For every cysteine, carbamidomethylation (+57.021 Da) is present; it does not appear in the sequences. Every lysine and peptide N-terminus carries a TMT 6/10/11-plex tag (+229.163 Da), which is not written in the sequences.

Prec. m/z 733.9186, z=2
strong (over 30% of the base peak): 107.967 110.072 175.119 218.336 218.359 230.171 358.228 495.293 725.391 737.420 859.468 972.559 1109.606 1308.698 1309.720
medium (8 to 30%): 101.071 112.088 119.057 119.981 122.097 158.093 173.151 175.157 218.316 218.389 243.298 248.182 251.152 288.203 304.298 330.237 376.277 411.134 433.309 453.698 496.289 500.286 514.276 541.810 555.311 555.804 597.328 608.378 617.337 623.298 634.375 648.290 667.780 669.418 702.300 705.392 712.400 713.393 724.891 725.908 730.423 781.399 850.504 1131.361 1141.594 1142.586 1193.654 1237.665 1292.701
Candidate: QHLEITGGQVR
P(correct): 0.99
Molecular formula: C60[13C]4H108N19[15N]O19
Monoisotopic mass: 1465.8204 Da
Precursor error: +1.5 ppm
Bonds covered: 7 of 10
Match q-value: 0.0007
Residues the ladder does not order: T6-Q9
Ions assigned: {"cleaved tag": 230.171, "y1": 175.119, "b1": 358.228, "y10": 1109.606, "immonium H": 110.072, "y9": 972.559, "b4": 737.420, "y8": 859.468, "b2": 495.293, "prec-NH3++": 725.391, "y7": 730.423, "b3": 608.378, "a1": 330.237, "b9": 1193.654, "y6": 617.337, "b9++": 597.328, "b5": 850.504, "y7-NH3": 713.393, "b10": 1292.701, "y10++": 555.311, "immonium R-NH3": 112.088, "y7-H2O": 712.400, "immonium Q": 101.071, "HL internal": 251.152, "y1-NH3": 158.093}

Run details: Derived from Rattus norvegicus. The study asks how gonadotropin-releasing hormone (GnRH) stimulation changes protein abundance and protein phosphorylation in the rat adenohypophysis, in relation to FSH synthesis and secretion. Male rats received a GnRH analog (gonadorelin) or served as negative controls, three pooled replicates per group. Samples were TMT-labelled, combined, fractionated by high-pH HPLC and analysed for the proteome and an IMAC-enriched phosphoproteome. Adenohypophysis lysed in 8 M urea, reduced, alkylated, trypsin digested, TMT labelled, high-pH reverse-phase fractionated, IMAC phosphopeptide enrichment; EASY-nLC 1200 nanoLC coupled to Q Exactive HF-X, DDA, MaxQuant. Experimental condition: material: adenohypophysis; multiplexed conditions: negative control and GnRH (gonadorelin) treated. Protease for the digest: trypsin. Fragmentation = HCD.